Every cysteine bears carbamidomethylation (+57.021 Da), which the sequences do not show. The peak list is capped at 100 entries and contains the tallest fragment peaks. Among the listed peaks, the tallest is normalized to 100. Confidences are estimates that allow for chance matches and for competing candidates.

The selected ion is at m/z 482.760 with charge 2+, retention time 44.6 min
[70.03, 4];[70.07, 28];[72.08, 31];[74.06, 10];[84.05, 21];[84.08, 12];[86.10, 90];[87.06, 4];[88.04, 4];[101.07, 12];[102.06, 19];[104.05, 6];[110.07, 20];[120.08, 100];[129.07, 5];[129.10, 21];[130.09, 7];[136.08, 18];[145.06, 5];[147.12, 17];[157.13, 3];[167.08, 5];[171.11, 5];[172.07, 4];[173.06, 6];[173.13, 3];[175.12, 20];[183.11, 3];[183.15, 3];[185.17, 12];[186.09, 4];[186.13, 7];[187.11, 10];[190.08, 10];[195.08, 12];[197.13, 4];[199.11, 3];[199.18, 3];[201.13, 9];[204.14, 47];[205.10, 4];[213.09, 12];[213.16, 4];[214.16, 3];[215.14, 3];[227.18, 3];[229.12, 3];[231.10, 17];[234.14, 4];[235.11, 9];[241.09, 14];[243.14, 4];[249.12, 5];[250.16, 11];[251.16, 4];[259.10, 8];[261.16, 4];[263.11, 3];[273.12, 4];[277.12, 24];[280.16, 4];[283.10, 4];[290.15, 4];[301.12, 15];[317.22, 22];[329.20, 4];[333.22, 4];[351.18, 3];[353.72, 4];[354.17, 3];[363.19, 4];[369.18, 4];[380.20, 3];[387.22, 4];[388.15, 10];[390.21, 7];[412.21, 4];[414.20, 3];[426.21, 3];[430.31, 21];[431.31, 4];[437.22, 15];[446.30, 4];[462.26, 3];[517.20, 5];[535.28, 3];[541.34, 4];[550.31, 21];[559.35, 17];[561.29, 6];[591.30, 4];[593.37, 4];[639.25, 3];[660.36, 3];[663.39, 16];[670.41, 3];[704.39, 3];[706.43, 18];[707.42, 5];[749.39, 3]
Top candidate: EEFELLGK
P(correct): 99%
Competing matches: n/a
Modifications: none
Chemical formula: C44H69N9O15
Calculated mass: 963.4913 Da
Bond coverage: 6 of 7
Cleavage: one end was not made by the enzyme
Peak identities: {"imm E-H2O": 84.05, "imm K-NH3": 84.08, "imm L/I": 86.10, "a1": 102.06, "imm F": 120.08, "y1-H2O": 129.10, "y1-NH3": 130.09, "y1": 147.12, "y2-H2O": 186.13, "y2-NH3": 187.11, "internal LL-CO": 199.18, "y2": 204.14, "internal EL-CO": 215.14, "internal LL": 227.18, "a2": 231.10, "b2-H2O": 241.09, "internal EL": 243.14, "internal EF-CO": 249.12, "b2": 259.10, "internal EF": 277.12, "y3": 317.22, "y6^2+": 353.72, "b3-H2O": 388.15, "internal FEL": 390.21, "y4": 430.31, "b4-H2O": 517.20, "y5-H2O": 541.34, "y5": 559.35, "y6": 706.43}

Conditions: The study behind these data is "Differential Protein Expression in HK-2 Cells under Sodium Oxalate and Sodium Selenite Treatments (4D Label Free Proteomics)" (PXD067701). Sample from Homo sapiens. Sample details: strain: HK-2; material: cells; treatment: sodium oxalate. Proteins were proteolysed with trypsin. Fragmentation: HCD; instrument: Q Exactive.